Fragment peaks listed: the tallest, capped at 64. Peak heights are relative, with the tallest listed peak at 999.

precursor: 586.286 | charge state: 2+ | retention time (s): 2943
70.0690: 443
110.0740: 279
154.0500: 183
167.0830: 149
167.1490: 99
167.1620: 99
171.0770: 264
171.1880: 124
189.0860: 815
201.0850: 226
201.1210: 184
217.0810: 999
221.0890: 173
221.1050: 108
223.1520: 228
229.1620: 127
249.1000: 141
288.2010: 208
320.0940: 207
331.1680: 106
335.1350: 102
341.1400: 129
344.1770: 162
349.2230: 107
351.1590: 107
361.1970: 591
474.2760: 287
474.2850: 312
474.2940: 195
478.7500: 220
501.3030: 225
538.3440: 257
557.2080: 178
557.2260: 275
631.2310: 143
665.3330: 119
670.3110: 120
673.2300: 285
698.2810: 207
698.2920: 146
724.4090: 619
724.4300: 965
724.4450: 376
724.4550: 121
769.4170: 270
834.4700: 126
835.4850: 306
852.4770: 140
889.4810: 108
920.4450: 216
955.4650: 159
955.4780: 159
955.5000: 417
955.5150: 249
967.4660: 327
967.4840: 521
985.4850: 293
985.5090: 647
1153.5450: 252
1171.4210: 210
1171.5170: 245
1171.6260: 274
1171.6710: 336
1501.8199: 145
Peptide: SECQHLIRW
ID confidence: near certain
Intensity explained: 34%
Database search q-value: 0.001
Source protein: Serine/threonine-protein kinase pim-1 (PIM1, P11309)
Residues: 261-269
Precursor neutral mass: 1170.557 Da
Labelled peaks: immonium H at 110.0740, a2 at 189.0860, b2 at 217.0810, b3 at 320.0940, b6-NH3++ at 341.1400, y2-NH3 at 344.1770, y2 at 361.1970, y3 at 474.2850, b6 at 698.2920, y5 at 724.4300, y6 at 852.4770, y7 at 955.5000, b8 at 967.4840

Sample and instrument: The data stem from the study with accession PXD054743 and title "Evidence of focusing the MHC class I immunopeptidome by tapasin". Derived from Homo sapiens. The peptides under study were measured in the absence of a protease digestion step. Data acquired on TripleTOF 5600.